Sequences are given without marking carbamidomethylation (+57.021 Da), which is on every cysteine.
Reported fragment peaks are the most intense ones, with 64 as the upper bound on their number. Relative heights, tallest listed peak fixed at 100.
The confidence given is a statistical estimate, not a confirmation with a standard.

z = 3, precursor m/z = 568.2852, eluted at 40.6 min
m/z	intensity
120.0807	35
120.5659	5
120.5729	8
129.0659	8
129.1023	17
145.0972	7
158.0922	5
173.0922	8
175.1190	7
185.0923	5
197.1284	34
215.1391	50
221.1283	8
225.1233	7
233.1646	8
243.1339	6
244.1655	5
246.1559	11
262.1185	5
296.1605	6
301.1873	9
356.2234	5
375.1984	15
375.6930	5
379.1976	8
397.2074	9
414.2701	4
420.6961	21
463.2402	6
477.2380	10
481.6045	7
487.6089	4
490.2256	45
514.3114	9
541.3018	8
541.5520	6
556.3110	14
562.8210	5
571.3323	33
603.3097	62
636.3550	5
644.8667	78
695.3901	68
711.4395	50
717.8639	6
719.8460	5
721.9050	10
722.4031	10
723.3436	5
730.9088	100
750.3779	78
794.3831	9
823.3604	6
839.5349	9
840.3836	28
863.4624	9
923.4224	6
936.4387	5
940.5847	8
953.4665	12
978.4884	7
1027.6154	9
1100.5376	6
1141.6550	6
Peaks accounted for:
ion	m/z
y1	175.1190
y2	246.1559
y3	375.1984
y4	490.2256
y5	603.3097
y6	750.3779
y6^2	375.6930
y7	863.4624
y8	978.4884
y12^2	717.8639
b7	840.3836
b7^2	420.6961
b8	953.4665
b8^2	477.2380
b9	1100.5376
y1-NH3	158.0922
b7-NH3	823.3604
b8-NH3	936.4387
immonium F	120.0807
Match: [Delta:H(2)C(2)]-NQKAEQDLFIDEAR
Chance of being right: 75%
Neutral mass: 1701.834 Da

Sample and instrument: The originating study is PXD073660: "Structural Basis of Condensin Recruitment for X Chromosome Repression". Sample origin: Caenorhabditis elegans. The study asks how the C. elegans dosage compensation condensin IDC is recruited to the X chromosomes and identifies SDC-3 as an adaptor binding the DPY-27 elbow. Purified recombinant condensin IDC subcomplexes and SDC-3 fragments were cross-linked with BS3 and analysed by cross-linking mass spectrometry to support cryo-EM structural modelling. Experimental condition: treatment: BS3 cross-linking; dose: 0.5 mM BS3; extract: in-gel trypsin digest of cross-linked bands. Proteolysis was carried out with trypsin. The experiment used Orbitrap Ascend as its mass spectrometer.